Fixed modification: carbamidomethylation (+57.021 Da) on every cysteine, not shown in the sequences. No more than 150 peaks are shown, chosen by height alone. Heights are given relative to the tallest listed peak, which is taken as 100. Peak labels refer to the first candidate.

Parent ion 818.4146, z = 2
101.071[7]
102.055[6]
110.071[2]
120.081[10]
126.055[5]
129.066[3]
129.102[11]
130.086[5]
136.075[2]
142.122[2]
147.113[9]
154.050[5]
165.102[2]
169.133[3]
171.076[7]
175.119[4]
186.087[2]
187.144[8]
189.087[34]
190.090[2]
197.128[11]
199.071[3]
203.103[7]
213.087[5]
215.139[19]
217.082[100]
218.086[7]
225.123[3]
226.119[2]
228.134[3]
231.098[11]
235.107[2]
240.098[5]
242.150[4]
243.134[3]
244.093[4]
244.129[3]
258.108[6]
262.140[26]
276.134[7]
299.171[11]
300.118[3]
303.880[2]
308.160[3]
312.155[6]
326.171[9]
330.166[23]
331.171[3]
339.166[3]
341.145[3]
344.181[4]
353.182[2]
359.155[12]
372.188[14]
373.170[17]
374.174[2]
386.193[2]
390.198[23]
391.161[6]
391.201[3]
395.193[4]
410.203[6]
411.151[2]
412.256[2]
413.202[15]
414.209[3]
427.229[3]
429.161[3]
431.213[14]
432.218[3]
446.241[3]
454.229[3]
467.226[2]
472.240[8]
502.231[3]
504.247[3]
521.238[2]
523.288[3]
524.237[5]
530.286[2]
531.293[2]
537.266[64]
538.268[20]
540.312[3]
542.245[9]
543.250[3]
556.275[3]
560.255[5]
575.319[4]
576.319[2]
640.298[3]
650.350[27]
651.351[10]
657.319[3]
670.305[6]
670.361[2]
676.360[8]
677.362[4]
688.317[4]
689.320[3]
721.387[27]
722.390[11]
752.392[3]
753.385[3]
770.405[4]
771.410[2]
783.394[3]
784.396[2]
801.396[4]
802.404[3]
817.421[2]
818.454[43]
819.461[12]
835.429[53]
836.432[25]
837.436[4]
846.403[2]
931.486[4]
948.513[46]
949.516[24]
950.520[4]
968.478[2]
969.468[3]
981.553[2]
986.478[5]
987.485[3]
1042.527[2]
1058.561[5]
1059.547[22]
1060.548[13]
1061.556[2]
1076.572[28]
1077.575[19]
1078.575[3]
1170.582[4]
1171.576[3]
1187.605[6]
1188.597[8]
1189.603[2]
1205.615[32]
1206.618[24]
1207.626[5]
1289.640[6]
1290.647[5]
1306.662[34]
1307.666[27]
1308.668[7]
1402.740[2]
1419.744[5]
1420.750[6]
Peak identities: 101.071 = Imm-Q | 102.055 = Imm-E | 120.081 = Imm-F | 129.102 = y1-18 | 130.086 = y1-17 | 147.113 = y1 | 186.087 = int(NA) | 187.144 = int(LT-28) | 189.087 = a2 | 190.090 = a2 M+1 | 197.128 = int(LT-18) | 199.071 = b2-18 | 203.103 = int(TQ(+0.98)-28) | 213.087 = int(TQ(+0.98)-18) | 215.139 = int(LT) | 217.082 = b2 | 218.086 = b2 M+1 | 225.123 = int(EL-18) | 228.134 = int(LN) | 231.098 = int(TQ(+0.98)) | 242.150 = int(QL) | 243.134 = int(EL) | 244.093 = int(QD) | 244.129 = y2-18 | 258.108 = int(Q(+0.98)Q) | 262.140 = y2 | 276.134 = int(FQ) | 299.171 = int(LNA) | 312.155 = b3-18 | 326.171 = int(ELT-18) | 330.166 = b3 | 331.171 = b3 M+1 | 341.145 = int(TQ(+0.98)Q-18) | 344.181 = int(ELT) | 359.155 = int(TQ(+0.98)Q) | 372.188 = y3-18 | 373.170 = y3-17 | 374.174 = y3-17 M+1 | 390.198 = y3 | 391.161 = int(FQD) | 391.201 = y3 M+1 | 412.256 = int(LNAL) | 413.202 = b4-18 | 414.209 = b4-18 M+1 | 427.229 = int(QLNA) | 431.213 = b4 | 432.218 = b4 M+1 | 446.241 = int(NALF) | 472.240 = int(LTQ(+0.98)Q) | 504.247 = int(LFQD) | 537.266 = y4 | 538.268 = y4 M+1 | 542.245 = b5-18 | 543.250 = b5-18 M+1 | 560.255 = b5 | 650.350 = y5 | 651.351 = y5 M+1 | 670.305 = b6-18 | 688.317 = b6 | 689.320 = b6 M+1 | 721.387 = y6 | 722.390 = y6 M+1 | 783.394 = b7-18 | 784.396 = b7-18 M+1 | 801.396 = b7 | 802.404 = b7 M+1 | 835.429 = y7 | 836.432 = y7 M+1 | 837.436 = y7 M+2 | 931.486 = y8-17 | 948.513 = y8 | 949.516 = y8 M+1 | 950.520 = y8 M+2 | 986.478 = b9 | 987.485 = b9 M+1 | 1058.561 = y9-18 | 1059.547 = y9-17 | 1060.548 = y9-17 M+1 | 1061.556 = y9-17 M+2 | 1076.572 = y9 | 1077.575 = y9 M+1 | 1078.575 = y9 M+2 | 1187.605 = y10-18 | 1188.597 = y10-17 | 1189.603 = y10-17 M+1 | 1205.615 = y10 | 1206.618 = y10 M+1 | 1207.626 = y10 M+2 | 1289.640 = y11-17 | 1290.647 = y11-17 M+1 | 1306.662 = y11 | 1307.666 = y11 M+1 | 1308.668 = y11 M+2 | 1419.744 = y12 | 1420.750 = y12 M+1
Assignment: SELTQ(+0.98)QLNALFQDK (prob. 99%)
Chemical formula: C71H114N18O26
Matched intensity: 84%
Cleavages seen: 12 of 13
Stretches of unproven order: S1-E2

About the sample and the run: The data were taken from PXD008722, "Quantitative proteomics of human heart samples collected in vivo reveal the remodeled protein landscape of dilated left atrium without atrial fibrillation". The analysed material came from Homo sapiens. Recorded for this sample: material: right atrium biopsy; clinical group: mitral valve regurgitation; fraction: 11. Proteins were cut into peptides with trypsin. For these measurements the instrument was Q Exactive and fragmentation was done by HCD.